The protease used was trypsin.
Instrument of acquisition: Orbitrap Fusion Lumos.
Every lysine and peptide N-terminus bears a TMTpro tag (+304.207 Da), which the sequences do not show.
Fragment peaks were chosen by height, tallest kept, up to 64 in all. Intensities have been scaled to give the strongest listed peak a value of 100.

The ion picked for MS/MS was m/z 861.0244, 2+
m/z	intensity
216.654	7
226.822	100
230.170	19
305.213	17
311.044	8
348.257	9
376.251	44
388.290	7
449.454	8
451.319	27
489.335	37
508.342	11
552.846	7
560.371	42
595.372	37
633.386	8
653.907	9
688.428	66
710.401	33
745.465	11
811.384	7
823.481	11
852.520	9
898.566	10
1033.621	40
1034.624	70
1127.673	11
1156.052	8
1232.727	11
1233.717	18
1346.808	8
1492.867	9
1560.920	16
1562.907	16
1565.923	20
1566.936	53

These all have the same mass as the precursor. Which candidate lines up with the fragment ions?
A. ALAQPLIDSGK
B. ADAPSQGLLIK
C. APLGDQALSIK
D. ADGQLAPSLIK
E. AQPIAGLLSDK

The peptide is ALAQPLIDSGK (A). Totals of matched b and y ions: 11 for A, 2 for B, 2 for C, 2 for D and 2 for E.

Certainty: 99%
Annotation:
whole tag	305.213
a1	348.257
b1	376.251
y1	451.319
b2	489.335
y2	508.342
b3	560.371
y3	595.372
b4	688.428
y4	710.401
y5	823.481
p-NH3 2+	852.520
b6	898.566
y7	1033.621